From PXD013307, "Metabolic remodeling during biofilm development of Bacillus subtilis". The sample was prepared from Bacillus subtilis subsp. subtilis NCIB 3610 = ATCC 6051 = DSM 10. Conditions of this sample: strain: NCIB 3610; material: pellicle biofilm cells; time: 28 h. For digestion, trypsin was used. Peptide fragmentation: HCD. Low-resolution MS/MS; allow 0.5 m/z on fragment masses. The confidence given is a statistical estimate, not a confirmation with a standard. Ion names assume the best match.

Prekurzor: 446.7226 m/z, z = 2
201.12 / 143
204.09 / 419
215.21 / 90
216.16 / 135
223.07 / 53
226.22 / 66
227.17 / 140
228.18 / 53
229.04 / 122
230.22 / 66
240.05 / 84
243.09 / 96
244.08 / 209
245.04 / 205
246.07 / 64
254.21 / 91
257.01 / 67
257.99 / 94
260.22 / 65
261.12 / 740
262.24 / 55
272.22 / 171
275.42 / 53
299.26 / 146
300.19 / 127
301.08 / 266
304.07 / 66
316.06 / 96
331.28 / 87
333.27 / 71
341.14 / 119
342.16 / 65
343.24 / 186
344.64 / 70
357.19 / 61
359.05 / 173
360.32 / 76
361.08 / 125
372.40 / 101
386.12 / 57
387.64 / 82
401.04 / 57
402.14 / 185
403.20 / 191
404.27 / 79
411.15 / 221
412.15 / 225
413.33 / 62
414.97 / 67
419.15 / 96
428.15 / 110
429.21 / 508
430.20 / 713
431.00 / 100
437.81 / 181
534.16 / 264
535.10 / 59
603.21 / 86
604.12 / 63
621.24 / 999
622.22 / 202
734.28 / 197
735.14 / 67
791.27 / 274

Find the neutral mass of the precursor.
891.431 Da = 2 × (m/z − 1.00728).

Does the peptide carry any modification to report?
The answer is no.

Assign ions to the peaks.
261.12: y_2 +NK
534.16: y_5 +GSE
621.24: y_6 +S
734.28: y_7 +L
791.27: y_8 +G
272.22: b_3 +TGL
359.05: b_4 +S
243.09: y_2-H2O
603.21: y_6-H2O
341.14: b_4-H2O
244.08: a_3 or y_2-NH3
437.81: prec-H2O++
535.10: y_5 M+1
622.22: y_6 M+1
735.14: y_7 M+1

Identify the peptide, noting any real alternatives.
1) TGLSGSENK (99%)

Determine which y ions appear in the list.
y2, y5, y6, y7 and y8.

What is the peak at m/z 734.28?
m/z 734.28 is identified as y_7, representing the last 7 residues (LSGSENK), charge 1+.